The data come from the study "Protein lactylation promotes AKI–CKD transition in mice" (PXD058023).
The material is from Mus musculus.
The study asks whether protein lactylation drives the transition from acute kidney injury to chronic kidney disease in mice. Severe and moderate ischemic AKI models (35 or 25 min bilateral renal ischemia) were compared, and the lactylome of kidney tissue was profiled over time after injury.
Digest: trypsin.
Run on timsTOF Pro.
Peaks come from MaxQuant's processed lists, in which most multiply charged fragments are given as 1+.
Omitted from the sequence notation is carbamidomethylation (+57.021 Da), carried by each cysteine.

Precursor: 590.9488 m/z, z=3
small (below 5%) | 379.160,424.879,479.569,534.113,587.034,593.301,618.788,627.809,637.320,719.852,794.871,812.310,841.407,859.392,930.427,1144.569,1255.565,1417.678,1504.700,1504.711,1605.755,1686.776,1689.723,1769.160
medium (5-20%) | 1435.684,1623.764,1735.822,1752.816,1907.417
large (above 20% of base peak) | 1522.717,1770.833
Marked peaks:
859.392: y7
930.427: y8 +A
1144.569: y9 +K(hib)
1435.684: y11 +YQ
1522.717: y12 +S
1623.764: y13 +T
841.407: b6
627.809: y10-H2O 2+
1417.678: y11-H2O
1504.700: y12-H2O
1605.755: y13-H2O
1770.833: p
379.160: internal-SYQ
Proposed peptides: {"FTSYQK(hib)ATEEHSTR": 0.40}